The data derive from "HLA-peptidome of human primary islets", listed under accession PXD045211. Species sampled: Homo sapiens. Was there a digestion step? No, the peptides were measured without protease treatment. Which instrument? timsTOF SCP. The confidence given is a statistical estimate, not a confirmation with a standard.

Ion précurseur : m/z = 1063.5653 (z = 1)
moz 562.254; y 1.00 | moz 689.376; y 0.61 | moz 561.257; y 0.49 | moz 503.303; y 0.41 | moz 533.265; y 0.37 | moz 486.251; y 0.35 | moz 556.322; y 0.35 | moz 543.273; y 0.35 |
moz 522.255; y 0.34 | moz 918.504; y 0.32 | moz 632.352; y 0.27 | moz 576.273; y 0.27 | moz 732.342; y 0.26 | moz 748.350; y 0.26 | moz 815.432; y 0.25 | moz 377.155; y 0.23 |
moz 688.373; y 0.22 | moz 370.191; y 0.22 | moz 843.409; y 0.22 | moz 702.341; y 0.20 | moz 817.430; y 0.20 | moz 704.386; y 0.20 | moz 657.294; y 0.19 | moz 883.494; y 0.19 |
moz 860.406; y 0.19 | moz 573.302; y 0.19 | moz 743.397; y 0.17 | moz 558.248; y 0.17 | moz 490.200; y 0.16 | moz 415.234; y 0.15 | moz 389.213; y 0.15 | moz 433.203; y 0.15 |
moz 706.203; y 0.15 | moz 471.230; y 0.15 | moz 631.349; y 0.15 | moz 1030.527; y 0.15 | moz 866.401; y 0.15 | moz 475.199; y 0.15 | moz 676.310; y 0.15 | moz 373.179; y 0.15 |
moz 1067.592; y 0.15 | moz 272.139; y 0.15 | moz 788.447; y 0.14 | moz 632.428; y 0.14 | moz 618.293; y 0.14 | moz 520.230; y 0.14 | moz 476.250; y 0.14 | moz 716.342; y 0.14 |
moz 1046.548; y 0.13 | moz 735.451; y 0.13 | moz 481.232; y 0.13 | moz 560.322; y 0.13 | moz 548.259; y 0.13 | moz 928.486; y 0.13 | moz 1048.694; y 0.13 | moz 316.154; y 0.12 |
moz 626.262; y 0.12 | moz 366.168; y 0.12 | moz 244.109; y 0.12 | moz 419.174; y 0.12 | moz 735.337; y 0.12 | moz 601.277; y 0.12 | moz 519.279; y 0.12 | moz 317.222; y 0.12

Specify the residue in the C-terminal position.
Lysine, K.

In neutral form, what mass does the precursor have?
Taking the proton mass 1.00728 off the m/z and then multiplying by 1 gives 1062.558 Da.

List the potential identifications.
FEVGAGWIGK
Conf.: very high, 99%
Other possibilities: n/a

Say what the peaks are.
561.257  b(6)
503.303  y(4)
533.265  a(6)
486.251  b(5)-H2O
543.273  b(6)-H2O
688.373  y(7)
860.406  b(8)
433.203  b(4)
631.349  y(6)
1046.548  parent-NH3
560.322  y(5)
317.222  y(3)

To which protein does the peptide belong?
Peroxisomal multifunctional enzyme type 2 (HSD17B4, P51659), residues 237 to 246.

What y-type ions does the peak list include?
y3, y4, y5, y6 and y7.

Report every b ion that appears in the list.
b4, b6 and b8.

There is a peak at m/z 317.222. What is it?
m/z 317.222: y(3), the last 3 residues (IGK), charge 1+.